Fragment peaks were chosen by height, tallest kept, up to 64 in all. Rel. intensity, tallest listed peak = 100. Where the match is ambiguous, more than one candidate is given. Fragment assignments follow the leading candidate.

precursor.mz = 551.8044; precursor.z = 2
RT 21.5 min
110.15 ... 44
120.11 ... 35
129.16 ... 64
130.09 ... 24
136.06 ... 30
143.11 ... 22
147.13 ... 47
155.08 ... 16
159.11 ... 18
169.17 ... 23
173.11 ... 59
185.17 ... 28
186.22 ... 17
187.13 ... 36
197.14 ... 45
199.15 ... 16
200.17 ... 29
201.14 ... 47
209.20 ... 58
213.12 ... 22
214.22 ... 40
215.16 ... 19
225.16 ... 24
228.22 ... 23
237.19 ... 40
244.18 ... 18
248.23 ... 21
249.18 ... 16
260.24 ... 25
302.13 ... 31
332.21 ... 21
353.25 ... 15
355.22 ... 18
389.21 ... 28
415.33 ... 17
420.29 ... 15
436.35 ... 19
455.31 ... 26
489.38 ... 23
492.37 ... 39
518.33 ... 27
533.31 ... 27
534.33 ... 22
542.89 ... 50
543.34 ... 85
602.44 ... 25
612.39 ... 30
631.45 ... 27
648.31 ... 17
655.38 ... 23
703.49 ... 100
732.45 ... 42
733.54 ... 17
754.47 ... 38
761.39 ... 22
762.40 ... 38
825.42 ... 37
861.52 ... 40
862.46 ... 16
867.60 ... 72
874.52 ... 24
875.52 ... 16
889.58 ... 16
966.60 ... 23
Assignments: 147.13: y1 +K; 260.24: y2 +L; 389.21: y3 +E; 518.33: y4 +E; 631.45: y5 +L; 732.45: y6 +T; 861.52: y7 +E; 129.16: y1-H2O; 225.16: b2-NH3; 353.25: b3-H2O; 455.31: b4-NH3; 825.42: b7-H2O; 214.22: a2; 542.89: parent-H2O++; 733.54: y6 isotope; 862.46: y7 isotope
Best candidate: QIETLEELK
How sure: confident, 99%
Modifications: none; Calculated mass: 1101.5918 Da; Precursor error: +2.3 ppm; Share of listed intensity explained: 26%; Protein: NAD kinase (nadK, A9A5D7); Position in protein: 55-63; Protein's organism: Nitrosopumilus maritimus

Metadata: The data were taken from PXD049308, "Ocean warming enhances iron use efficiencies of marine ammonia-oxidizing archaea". The sample derives from Nitrosopumilus maritimus SCM1. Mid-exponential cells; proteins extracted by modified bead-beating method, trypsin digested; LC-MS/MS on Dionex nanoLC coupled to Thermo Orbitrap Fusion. Recorded for this sample: strain: SCM1; material: whole cells; medium: trace metal clean medium with 1 mM ammonia. Cleavage enzyme: trypsin. Instrument for these spectra: Orbitrap Fusion. Fragment masses are of low resolution, good to about 0.5 m/z.